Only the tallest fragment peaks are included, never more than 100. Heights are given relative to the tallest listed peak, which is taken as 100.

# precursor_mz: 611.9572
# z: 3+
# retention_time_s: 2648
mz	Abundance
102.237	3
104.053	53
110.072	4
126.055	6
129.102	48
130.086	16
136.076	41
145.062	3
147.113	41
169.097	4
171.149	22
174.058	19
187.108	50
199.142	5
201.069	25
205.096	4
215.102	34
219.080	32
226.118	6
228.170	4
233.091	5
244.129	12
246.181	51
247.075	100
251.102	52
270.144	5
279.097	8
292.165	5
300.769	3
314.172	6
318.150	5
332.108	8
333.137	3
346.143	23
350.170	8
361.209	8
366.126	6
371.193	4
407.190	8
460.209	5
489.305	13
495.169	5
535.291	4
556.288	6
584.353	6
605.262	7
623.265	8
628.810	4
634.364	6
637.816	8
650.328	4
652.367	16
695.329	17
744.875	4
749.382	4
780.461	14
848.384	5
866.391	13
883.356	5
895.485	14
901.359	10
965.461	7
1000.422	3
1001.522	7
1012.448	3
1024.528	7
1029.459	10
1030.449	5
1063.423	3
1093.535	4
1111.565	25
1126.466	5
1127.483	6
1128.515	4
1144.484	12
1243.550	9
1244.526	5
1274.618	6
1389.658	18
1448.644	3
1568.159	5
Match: MDVVDYSEDKYKDVK [99%]
Modified residues: none
Calculated mass: 1832.8502 Da
Precursor error: -0.3 ppm
Backbone bonds with an ion: 13 of 14
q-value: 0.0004
Precursor neutral mass: 1832.850 Da
Ion assignments: [(104.053, "imm. M"), (129.102, "y1-H2O"), (130.086, "y1-NH3"), (136.076, "imm. Y"), (147.113, "y1"), (187.108, "int. DV-CO"), (215.102, "int. DV"), (219.080, "a2"), (228.170, "y2-H2O"), (233.091, "int. YS-H2O"), (244.129, "int. DK"), (246.181, "y2"), (247.075, "b2"), (251.102, "int. YS"), (279.097, "int. DY"), (292.165, "int. KY"), (314.172, "int. DVV"), (318.150, "a3"), (332.108, "int. SED"), (346.143, "b3"), (361.209, "y3"), (407.190, "int. DKY"), (489.305, "y4"), (495.169, "int. DYSE"), (535.291, "int. DKYK"), (556.288, "y9++"), (628.810, "y10-H2O++"), (634.364, "y5-H2O"), (637.816, "y10++"), (652.367, "y5"), (695.329, "y11++"), (744.875, "y12++"), (780.461, "y6"), (895.485, "y7"), (1024.528, "y8"), (1111.565, "y9"), (1274.618, "y10"), (1389.658, "y11")]

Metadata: Sample origin: Haloferax volcanii. Recorded for this sample: material: cytoplasmic extract, nickel affinity eluate; extract: His6-tag co-affinity isolation, tryptic digest. Proteins were digested with trypsin. Precursors were fragmented using HCD; instrument: LTQ Orbitrap Velos.